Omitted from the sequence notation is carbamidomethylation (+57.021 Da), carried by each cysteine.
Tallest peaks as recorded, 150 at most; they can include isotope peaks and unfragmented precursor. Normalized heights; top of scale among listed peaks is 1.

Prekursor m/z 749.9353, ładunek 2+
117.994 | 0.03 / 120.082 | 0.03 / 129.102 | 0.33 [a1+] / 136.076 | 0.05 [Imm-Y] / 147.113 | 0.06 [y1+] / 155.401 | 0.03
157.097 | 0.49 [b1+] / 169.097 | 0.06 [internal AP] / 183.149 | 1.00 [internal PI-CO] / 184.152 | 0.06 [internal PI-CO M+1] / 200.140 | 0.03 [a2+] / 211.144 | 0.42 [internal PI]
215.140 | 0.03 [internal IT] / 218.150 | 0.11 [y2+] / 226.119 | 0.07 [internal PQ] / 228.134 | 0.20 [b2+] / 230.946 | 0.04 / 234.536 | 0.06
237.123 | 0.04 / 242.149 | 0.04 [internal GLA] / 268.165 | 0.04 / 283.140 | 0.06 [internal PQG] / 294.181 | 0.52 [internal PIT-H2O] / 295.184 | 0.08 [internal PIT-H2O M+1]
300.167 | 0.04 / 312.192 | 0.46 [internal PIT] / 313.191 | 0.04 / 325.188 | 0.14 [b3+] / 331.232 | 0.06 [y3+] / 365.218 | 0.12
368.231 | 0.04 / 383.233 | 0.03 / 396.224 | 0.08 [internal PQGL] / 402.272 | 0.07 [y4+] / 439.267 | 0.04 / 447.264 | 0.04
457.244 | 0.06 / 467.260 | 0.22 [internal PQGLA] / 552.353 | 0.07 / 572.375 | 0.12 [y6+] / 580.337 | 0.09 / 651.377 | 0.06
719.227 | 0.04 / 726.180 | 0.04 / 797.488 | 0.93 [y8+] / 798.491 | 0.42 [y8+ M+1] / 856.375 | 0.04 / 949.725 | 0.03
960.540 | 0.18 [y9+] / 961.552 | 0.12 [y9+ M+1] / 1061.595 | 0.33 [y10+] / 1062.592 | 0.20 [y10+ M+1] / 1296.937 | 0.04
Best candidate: (carb)-LAPITYPQGLALAK [99%]
PTMs: carbamylation on the N-terminus | Matched intensity: 86%

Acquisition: The material is from Homo sapiens. Digest: trypsin. Fragmentation was done with HCD.